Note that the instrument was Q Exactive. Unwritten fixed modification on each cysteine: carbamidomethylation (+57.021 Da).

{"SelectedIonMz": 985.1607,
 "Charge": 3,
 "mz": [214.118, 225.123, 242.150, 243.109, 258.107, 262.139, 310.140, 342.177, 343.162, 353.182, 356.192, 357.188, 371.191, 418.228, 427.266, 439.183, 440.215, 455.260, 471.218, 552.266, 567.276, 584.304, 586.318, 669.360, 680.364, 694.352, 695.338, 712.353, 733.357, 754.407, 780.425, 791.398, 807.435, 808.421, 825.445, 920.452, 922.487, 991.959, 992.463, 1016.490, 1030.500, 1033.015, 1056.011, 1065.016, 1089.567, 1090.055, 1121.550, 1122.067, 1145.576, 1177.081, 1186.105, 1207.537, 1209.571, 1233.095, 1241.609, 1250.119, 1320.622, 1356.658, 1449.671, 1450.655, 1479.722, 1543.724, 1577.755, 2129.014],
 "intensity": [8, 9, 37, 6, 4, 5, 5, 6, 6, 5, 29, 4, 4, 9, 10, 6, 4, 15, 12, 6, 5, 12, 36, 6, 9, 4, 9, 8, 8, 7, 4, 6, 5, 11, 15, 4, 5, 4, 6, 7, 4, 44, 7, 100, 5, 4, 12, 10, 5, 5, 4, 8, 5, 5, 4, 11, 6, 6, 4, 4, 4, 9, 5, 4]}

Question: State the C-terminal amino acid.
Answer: K, lysine.

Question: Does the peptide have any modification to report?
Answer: Modified: yes (oxidation on M20).

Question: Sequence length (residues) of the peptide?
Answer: 26 residues.

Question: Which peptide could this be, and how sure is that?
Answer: LQNVEQLPPDEIKELCQSVM[+15.9949]PAGVDK (confidence 99%)

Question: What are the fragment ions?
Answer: 214.12 internal-NV, 225.12 b2-NH3, 242.15 b2, 243.11 internal-QN, 258.11 internal-EQ, 262.14 y2, 310.14 internal-PPD, 342.18 internal-QNV, 343.16 internal-NVE, 353.18 internal-EQL-H2O, 356.19 b3, 371.19 internal-EQL, 418.23 y4, 427.27 a4, 439.18 internal-PPDE, 440.22 internal-PAGVD, 455.26 b4, 471.22 internal-QNVE, 552.27 internal-PPDEI, 567.28 b5-NH3, 584.30 b5, 586.32 y6, 669.36 y7-CH4SO, 680.36 internal-PPDEIK, 694.35 b6-H2O, 695.34 b6-NH3, 712.35 b6, 733.36 y7, 807.44 b7-H2O, 808.42 b7-NH3, 825.45 b7, 922.49 b8, 1016.49 y18 2+, 1030.50 y10-NH3, 1033.02 y19-CH4SO 2+, 1056.01 y19-H2O 2+, 1065.02 y19 2+, 1089.57 y20-CH4SO 2+, 1090.06 y20-CH4SO 2+ 13C, 1121.55 y20 2+, 1122.07 y20 2+ 13C, 1177.08 y21-NH3 2+, 1207.54 y11, 1233.10 b21 2+, 1241.61 y22-NH3 2+, 1250.12 y22 2+, 1320.62 y12, 1356.66 y24 2+, 1449.67 y13, 1450.66 y13 13C, 1577.76 y14, 2129.01 y19

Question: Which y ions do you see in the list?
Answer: y2, y4, y6, y7, y11, y12, y13, y14, y18, y19, y20, y22 and y24.

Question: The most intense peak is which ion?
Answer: m/z 1065.016 corresponds to y19 2+, i.e. the last 19 residues (PPDEIKELCQSVMPAGVDK), charge 2+.

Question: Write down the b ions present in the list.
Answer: b2, b3, b4, b5, b6, b7, b8 and b21.